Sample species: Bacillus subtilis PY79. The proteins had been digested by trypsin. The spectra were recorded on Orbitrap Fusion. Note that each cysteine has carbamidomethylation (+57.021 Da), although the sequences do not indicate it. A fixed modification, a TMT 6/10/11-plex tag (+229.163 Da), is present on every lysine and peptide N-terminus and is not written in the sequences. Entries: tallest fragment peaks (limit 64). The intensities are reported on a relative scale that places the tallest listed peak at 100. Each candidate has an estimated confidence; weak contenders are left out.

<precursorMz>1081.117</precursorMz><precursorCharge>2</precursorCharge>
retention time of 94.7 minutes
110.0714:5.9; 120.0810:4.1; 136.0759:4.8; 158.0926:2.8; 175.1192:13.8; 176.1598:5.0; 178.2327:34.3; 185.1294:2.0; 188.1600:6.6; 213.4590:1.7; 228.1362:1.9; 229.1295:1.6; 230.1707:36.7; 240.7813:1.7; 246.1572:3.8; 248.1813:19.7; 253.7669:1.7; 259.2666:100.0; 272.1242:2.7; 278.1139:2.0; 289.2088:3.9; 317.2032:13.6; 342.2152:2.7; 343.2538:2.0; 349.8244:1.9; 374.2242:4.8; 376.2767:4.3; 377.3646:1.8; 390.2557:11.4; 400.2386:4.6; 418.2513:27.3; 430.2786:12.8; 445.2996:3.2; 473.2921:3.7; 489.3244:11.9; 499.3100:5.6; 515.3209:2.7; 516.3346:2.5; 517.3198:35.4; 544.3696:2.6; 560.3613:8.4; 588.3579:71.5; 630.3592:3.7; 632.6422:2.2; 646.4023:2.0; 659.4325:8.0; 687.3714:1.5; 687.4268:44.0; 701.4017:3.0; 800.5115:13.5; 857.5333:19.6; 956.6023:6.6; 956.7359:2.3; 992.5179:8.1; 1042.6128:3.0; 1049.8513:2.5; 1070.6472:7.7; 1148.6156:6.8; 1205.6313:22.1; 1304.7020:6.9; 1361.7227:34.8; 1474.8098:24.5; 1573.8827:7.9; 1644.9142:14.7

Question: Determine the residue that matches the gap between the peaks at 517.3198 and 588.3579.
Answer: The step is 71.0381; alanine (A) has residue mass 71.0371 and matches it.

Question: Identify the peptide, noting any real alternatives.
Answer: STVAVLGVGGVGSFAAEALAR, probability 99%

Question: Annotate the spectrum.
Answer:
m/z 588.3579: b4
m/z 687.4268: b5
m/z 230.1707: intact tag
m/z 517.3198: b3
m/z 1361.7227: y15
m/z 418.2513: b2
m/z 1474.8098: y16
m/z 1205.6313: y13
m/z 857.5333: b7
m/z 1644.9142: y18
m/z 175.1192: y1
m/z 317.2032: b1
m/z 800.5115: b6
m/z 430.2786: y4
m/z 489.3244: a3
m/z 390.2557: a2
m/z 560.3613: a4
m/z 992.5179: y10
m/z 659.4325: a5
m/z 1573.8827: y17
m/z 1070.6472: b10
m/z 1304.7020: y14
m/z 1148.6156: y12
m/z 956.6023: b8
m/z 499.3100: b3-H2O
m/z 400.2386: b2-H2O
m/z 120.0810: imm. F
m/z 289.2088: a1
m/z 246.1572: y2
m/z 630.3592: y6
m/z 701.4017: y7
m/z 158.0926: y1-NH3
m/z 342.2152: y3-NH3
m/z 272.1242: int. AAE
m/z 185.1294: int. AL
m/z 229.1295: y2-NH3

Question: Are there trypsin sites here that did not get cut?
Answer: No missed cleavages.